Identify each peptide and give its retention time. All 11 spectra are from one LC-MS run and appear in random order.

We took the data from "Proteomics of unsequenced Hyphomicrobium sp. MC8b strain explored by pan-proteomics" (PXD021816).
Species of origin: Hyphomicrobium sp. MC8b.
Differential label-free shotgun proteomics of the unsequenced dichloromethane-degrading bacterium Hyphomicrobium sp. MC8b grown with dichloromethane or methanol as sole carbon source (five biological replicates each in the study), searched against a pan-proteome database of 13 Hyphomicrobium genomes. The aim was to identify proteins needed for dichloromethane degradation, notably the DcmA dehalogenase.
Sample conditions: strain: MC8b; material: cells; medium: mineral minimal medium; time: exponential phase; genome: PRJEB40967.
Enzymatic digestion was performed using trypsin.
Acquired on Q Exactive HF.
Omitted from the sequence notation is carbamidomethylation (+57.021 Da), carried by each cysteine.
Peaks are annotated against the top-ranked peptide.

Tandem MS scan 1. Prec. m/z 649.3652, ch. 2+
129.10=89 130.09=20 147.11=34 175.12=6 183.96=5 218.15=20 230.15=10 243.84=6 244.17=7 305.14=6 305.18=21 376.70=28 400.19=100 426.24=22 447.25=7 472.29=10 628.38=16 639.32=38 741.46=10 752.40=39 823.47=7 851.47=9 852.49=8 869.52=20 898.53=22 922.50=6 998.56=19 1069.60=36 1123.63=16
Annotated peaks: 400.19 (b4+), 129.10 (y1-H2O+), 752.40 (b8+), 639.32 (b7+), 147.11 (y1+), 376.70 (b8++), 426.24 (b9++), 898.53 (y10+), 305.18 (y3+), 218.15 (y2+), 130.09 (y1-NH3+), 851.47 (b9+), 447.25 (y5+), 823.47 (a9+)
Possible peptides:
#1 RAGDPAAIVAASAK	0.99
Likely also present: TKAEQLGVPISR, 2+, precursor 649.87. Ions: 175.12 (y1+), 230.15 (b2+), 472.29 (y4+), 741.46 (y7+), 869.52 (y8+), 998.56 (y9+), 1069.60 (y10+)
Elution time: 30.5 minutes

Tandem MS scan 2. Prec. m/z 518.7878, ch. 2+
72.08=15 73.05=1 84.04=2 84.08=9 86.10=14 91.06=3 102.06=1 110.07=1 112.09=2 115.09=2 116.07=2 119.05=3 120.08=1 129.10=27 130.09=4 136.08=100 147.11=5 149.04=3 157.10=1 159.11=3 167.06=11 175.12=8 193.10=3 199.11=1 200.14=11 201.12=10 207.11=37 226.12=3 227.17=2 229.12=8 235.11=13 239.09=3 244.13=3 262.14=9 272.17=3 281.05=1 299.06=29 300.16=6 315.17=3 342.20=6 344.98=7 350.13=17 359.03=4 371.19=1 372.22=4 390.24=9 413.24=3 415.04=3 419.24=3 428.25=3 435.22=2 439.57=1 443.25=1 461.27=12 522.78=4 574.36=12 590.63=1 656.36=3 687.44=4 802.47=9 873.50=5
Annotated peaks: 136.08 (imm Y), 207.11 (a2+), 129.10 (y1-H2O+), 350.13 (b3+), 86.10 (imm L/I), 235.11 (b2+), 574.36 (y5+), 461.27 (y4+), 200.14 (int(AK)), 201.12 (int(DI-CO)), 262.14 (y2+), 390.24 (y3+), 84.08 (imm K-NH3), 802.47 (y7+), 229.12 (int(DI)), 342.20 (int(DIL)), 300.16 (int(ADI)), 873.50 (y8+), 147.11 (y1+), 687.44 (y6+), 130.09 (y1-NH3+), 372.22 (y3-H2O+), 244.13 (y2-H2O+), 413.24 (int(ADIL)), 428.25 (y8-H2O++), 315.17 (int(AKD)), 227.17 (int(IL))
Possible peptides:
#1 YADILAKDK	0.99
Elution time: 25.2 minutes

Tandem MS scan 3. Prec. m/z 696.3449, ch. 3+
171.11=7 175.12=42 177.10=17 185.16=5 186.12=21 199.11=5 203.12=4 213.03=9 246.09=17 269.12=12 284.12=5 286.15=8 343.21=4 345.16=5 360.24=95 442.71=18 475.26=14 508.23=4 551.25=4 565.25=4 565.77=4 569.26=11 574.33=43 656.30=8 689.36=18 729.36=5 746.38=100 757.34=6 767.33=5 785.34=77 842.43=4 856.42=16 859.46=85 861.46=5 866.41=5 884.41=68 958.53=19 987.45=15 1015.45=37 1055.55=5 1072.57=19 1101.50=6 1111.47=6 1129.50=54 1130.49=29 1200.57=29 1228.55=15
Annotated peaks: 746.38 (y7+), 360.24 (y3+), 859.46 (y8+), 785.34 (b7+), 884.41 (b8+), 1129.50 (b10+), 574.33 (y5+), 175.12 (y1+), 1015.45 (b9+), 1200.57 (a11+), 186.12 (int(GK)), 958.53 (y9+), 1072.57 (y10+), 442.71 (b8++), 689.36 (y6+), 246.09 (int(MN)), 856.42 (a8+), 1228.55 (b11+), 475.26 (y4+), 269.12 (b2-NH3+), 569.26 (b5+), 286.15 (b2+), 656.30 (b6+), 171.11 (int(IG)), 757.34 (b14++), 1101.50 (a10+), 1111.47 (b10-H2O+), 284.12 (int(PGE)), 866.41 (b8-H2O+), 345.16 (int(VMN)), 729.36 (y7-NH3+), 767.33 (b7-H2O+), 1055.55 (y10-NH3+), 508.23 (b9++), 842.43 (y8-NH3+), 551.25 (b5-H2O+), 565.25 (b10++), 343.21 (y3-NH3+)
Possible peptides:
#1 ERPGESEVMNVIGDVDGKR	0.99
Elution time: 55.5 minutes

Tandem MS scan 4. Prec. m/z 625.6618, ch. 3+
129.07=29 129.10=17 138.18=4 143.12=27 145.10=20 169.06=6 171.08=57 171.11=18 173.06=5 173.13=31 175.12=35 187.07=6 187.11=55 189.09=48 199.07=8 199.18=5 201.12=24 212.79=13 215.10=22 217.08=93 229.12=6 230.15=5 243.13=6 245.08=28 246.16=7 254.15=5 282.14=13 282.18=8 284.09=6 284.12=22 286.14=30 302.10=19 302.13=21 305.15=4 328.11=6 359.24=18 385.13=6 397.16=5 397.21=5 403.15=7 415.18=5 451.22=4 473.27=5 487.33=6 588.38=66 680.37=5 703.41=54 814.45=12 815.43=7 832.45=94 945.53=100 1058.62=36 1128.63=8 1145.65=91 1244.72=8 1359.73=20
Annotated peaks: 217.08 (b2+), 189.09 (a2+), 175.12 (y1+), 286.14 (int(GID)), 1359.73 (y12+), 302.10 (int(DEG)), 359.24 (y3+), 199.07 (b2-H2O+), 1244.72 (y11+), 403.15 (b4+), 246.16 (y2+), 284.09 (int(DEG-H2O)), 328.11 (b3-H2O+), 487.33 (y4+), 385.13 (b4-H2O+), 680.37 (y12++)
Possible peptides:
#1 TDEGIDISLLEDSKLAR	0.98
Elution time: 71.4 minutes

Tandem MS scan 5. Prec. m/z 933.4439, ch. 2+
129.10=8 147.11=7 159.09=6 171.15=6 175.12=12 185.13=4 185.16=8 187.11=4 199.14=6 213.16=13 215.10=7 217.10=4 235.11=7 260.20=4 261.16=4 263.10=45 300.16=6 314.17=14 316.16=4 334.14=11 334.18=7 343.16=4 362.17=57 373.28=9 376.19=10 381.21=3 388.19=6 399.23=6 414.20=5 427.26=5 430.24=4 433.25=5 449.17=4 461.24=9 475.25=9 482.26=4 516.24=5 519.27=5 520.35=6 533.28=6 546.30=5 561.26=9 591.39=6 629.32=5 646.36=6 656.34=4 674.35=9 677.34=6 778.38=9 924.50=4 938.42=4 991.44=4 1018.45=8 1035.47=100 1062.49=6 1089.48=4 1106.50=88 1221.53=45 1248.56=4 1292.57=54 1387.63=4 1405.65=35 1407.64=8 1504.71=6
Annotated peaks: 1035.47 (y9+), 1106.50 (y10+), 362.17 (b3+), 1292.57 (y12+), 1221.53 (y11+), 263.10 (b2+), 1405.65 (y13+), 314.17 (int(DVV)), 213.16 (int(VL)), 175.12 (y1+), 778.38 (y7+), 461.24 (b4+), 185.16 (int(VL-CO)), 215.10 (int(DV)), 334.18 (a3+), 235.11 (a2+), 300.16 (int(LAD)), 677.34 (y6+), 199.14 (int(VV)), 159.09 (imm W), 1504.71 (y14+), 399.23 (int(VLAD)), 171.15 (int(VV-CO)), 519.27 (y4+), 433.25 (a4+), 427.26 (int(DVVL)), 185.13 (int(LA)), 938.42 (y8+), 1387.63 (y13-H2O+), 187.11 (int(DV-CO)), 1089.48 (y10-NH3+)
Possible peptides:
#1 FDVVLADAPCTGTGTWR	0.99
Elution time: 74.9 minutes

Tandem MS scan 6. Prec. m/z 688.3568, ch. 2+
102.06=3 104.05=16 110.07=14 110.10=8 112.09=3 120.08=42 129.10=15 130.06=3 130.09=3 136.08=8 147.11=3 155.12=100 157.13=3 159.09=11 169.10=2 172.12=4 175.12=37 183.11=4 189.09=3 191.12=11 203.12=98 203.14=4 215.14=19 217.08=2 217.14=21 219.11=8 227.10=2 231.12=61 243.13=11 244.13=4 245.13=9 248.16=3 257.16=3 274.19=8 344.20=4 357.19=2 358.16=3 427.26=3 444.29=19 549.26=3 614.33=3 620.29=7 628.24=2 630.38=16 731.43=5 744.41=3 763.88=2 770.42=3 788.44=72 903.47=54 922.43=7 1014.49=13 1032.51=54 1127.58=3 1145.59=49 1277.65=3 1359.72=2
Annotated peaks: 203.12 (a2+), 788.44 (y7+), 231.12 (b2+), 1032.51 (y9+), 903.47 (y8+), 1145.59 (y10+), 175.12 (y1+), 217.14 (int(ML-CO)), 215.14 (int(LE-CO)), 444.29 (y4+), 630.38 (y5+), 104.05 (imm M), 243.13 (int(LE)), 159.09 (imm W), 245.13 (int(ML)), 274.19 (y2+), 344.20 (b3+), 102.06 (imm E), 427.26 (y4-NH3+), 1127.58 (y10-H2O+), 358.16 (int(LED)), 257.16 (y2-NH3+), 112.09 (imm R-NH3)
Possible peptides:
#1 VMLEDGTWGLVR	0.99
Elution time: 74.5 minutes

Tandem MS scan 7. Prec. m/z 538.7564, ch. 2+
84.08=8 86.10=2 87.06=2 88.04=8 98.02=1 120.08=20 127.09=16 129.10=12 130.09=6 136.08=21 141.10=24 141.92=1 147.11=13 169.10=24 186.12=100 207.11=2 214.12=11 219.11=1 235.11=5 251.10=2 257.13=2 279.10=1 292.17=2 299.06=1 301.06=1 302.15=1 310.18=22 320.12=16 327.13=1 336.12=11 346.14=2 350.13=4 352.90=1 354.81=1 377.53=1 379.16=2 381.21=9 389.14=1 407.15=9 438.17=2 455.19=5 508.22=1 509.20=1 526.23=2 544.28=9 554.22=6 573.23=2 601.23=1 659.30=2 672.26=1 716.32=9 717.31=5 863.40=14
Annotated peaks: 186.12 (a2+), 310.18 (y2+), 136.08 (imm Y), 120.08 (imm F), 320.12 (int(FGD)), 863.40 (y7+), 147.11 (y1+), 129.10 (y1-H2O+), 214.12 (b2+), 336.12 (int(GDY)), 407.15 (int(GDYA)), 381.21 (y3+), 716.32 (y6+), 544.28 (y4+), 84.08 (imm K-NH3), 88.04 (imm D), 130.09 (y1-NH3+), 235.11 (int(YA)), 350.13 (int(DYA)), 87.06 (a1+), 207.11 (int(YA-CO)), 251.10 (int(DY-CO)), 292.17 (y2-H2O+), 659.30 (y5+), 279.10 (int(DY))
Possible peptides:
#1 NVFGDYAYK	0.99
Elution time: 48.9 minutes

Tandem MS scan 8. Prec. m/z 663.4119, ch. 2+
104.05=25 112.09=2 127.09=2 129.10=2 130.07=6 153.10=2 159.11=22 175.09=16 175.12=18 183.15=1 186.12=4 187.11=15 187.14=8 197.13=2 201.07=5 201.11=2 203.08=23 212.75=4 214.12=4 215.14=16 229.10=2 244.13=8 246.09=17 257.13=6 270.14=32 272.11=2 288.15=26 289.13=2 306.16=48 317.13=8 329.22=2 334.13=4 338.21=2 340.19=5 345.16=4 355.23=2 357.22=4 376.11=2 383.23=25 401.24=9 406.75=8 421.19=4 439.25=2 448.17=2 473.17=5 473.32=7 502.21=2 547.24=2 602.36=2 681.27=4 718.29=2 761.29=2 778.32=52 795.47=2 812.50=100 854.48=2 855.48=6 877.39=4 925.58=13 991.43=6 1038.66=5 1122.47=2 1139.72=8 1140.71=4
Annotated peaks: 812.50 (y7+), 270.14 (b3-H2O+), 288.15 (b3+), 383.23 (b4-H2O+), 159.11 (a2+), 175.12 (y1+), 215.14 (int(TL)), 187.11 (b2+), 925.58 (y8+), 401.24 (b4+), 187.14 (int(TL-CO)), 406.75 (y7++), 1139.72 (y10+), 473.32 (y4+), 340.19 (int(PLE)), 1038.66 (y9+), 795.47 (y7-NH3+), 602.36 (y5+), 197.13 (int(TL-H2O)), 439.25 (int(PLEV)), 112.09 (imm R-NH3)
Possible peptides:
#1 SVTLIPLEVAKR	0.99
Likely also present: MAMNVPMEDMR, 2+, precursor 662.78. Ions: 203.08 (b2+), 306.16 (y2+), 334.13 (b3+), 421.19 (y3+), 448.17 (b4+), 547.24 (b5+), 681.27 (y5+), 778.32 (y6+), 877.39 (y7+), 991.43 (y8+), 1122.47 (y9+)
Elution time: 57.0 minutes

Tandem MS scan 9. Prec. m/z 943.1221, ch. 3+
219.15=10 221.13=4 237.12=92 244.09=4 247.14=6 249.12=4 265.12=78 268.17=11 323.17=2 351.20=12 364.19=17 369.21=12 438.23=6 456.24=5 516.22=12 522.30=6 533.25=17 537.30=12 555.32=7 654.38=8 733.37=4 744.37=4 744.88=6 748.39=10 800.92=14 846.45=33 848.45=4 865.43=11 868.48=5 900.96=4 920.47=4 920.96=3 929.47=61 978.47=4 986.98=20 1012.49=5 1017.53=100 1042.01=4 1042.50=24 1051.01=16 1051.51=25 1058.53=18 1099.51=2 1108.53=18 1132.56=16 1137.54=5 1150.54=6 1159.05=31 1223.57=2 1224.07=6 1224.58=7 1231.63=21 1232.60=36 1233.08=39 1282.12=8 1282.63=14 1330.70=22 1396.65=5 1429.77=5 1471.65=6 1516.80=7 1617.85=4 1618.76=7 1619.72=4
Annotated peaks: 237.12 (a2+), 265.12 (b2+), 929.47 (y16++), 846.45 (y7+), 1159.05 (y20++), 1051.51 (y18++ M+1), 1042.50 (y18-NH3++), 986.98 (y17++), 1108.53 (y19++), 1058.53 (y9+), 533.25 (y4+), 364.19 (b3+), 1051.01 (y18++), 800.92 (y13++), 1282.63 (y22++ M+1), 516.22 (y4-NH3+), 865.43 (y14++), 219.15 (int(VF-CO)), 1282.12 (y22++), 744.88 (y12++ M+1), 1224.07 (y21-NH3++), 1150.54 (y20-NH3++), 247.14 (int(VF)), 920.47 (y16-H2O++), 244.09 (int(DQ)), 249.12 (int(FT)), 900.96 (y15++), 1042.01 (y18-H2O++), 744.37 (y12++), 221.13 (int(FT-CO)), 733.37 (y6+), 978.47 (y17-NH3++), 920.96 (y16-NH3++), 1223.57 (y21-H2O++)
Possible peptides:
#1 TYVFTDQDGAELCLRPDITVPTCR	0.99
Elution time: 76.6 minutes

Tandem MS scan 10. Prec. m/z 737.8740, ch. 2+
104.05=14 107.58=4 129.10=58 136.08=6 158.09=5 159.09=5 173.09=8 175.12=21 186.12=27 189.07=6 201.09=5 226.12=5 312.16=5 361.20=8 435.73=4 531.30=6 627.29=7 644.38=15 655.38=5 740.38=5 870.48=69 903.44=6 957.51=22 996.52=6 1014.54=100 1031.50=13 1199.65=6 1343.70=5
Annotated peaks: 1014.54 (y9+), 870.48 (y7+), 186.12 (int(GK)), 957.51 (y8+), 175.12 (y1+), 644.38 (y5+), 104.05 (imm M), 1199.65 (y11+), 996.52 (y9-H2O+), 189.07 (b2+), 531.30 (y4+), 159.09 (imm W), 158.09 (y1-NH3+), 1343.70 (y13+)
Possible peptides:
#1 MGSGKGSPELWVAR	0.99
Elution time: 39.0 minutes

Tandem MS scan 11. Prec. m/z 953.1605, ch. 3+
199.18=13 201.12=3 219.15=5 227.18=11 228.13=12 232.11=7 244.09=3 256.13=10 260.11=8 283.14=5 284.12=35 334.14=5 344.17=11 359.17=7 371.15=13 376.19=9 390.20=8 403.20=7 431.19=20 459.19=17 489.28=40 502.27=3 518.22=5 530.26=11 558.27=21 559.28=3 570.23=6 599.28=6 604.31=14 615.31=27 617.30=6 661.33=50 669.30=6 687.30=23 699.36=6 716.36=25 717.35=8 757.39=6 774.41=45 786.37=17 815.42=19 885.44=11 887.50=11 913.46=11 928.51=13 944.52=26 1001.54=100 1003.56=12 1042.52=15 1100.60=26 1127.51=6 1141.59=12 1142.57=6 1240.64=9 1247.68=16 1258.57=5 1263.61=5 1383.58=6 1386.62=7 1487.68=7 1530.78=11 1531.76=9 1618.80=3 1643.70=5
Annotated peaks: 1001.54 (y10+), 661.33 (y6+), 774.41 (y7+), 489.28 (y4+), 284.12 (int(PGE)), 944.52 (y9+), 1100.60 (y11+), 687.30 (int(PVM[Oxidation]DVE)), 431.19 (int(PGEF)), 459.19 (int(PVM[Oxidation]D)), 1247.68 (y12+), 1042.52 (b9+), 604.31 (y5+), 371.15 (int(SPGE)), 199.18 (a2+), 1141.59 (b10+), 228.13 (int(IN)), 1530.78 (y15+), 913.46 (b8+), 530.26 (int(PGEFV)), 227.18 (b2+), 887.50 (y8+), 344.17 (int(PVM[Oxidation])), 1240.64 (b11+), 376.19 (y3+), 359.17 (y3-NH3+), 757.39 (y7-NH3+), 334.14 (int(GEF))
Possible peptides:
#1 ILEPVM[Oxidation]DVEVVSPGEFVGGIIGDINSR	0.99
Elution time: 88.5 minutes